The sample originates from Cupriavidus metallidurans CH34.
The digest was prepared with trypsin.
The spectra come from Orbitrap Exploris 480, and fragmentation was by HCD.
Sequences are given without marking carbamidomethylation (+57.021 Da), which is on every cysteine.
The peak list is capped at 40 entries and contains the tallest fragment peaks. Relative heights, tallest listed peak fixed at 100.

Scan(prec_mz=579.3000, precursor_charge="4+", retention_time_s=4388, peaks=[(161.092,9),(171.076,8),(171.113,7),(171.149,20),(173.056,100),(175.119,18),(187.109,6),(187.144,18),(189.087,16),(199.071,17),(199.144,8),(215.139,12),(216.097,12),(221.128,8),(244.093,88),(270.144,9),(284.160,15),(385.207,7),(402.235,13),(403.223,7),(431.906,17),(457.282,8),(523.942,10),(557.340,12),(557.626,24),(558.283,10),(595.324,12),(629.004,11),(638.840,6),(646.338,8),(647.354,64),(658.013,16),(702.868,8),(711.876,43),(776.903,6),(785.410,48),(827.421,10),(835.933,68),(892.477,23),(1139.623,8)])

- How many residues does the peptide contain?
  22 amino acid residues.

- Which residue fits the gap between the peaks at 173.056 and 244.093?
  With a residue mass of 71.037, alanine (A) matches the gap of 71.037.

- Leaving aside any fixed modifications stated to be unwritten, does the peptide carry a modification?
  No, there is none to report.

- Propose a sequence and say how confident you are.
  #1 DGAVSTLTFEHGGEVTRPLATR - high

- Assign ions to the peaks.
  161.092 is internal ST-CO; 171.076 is internal ST-H2O; 171.113 is internal AV; 173.056 is b2; 175.119 is y1; 187.109 is internal VS; 187.144 is internal TL-CO; 189.087 is internal ST; 215.139 is internal TL; 216.097 is a3; 244.093 is b3; 431.906 is y12+++; 457.282 is y8++; 523.942 is y14+++; 557.340 is y5; 557.626 is y15+++; 595.324 is y16+++; 629.004 is y17+++; 638.840 is y12-NH3++; 647.354 is y12++; 658.013 is y18+++; 702.868 is y13-H2O++; 711.876 is y13++; 776.903 is y14-NH3++; 785.410 is y14++; 827.421 is y15-NH3++; 835.933 is y15++; 892.477 is y16++; 1139.623 is y11-NH3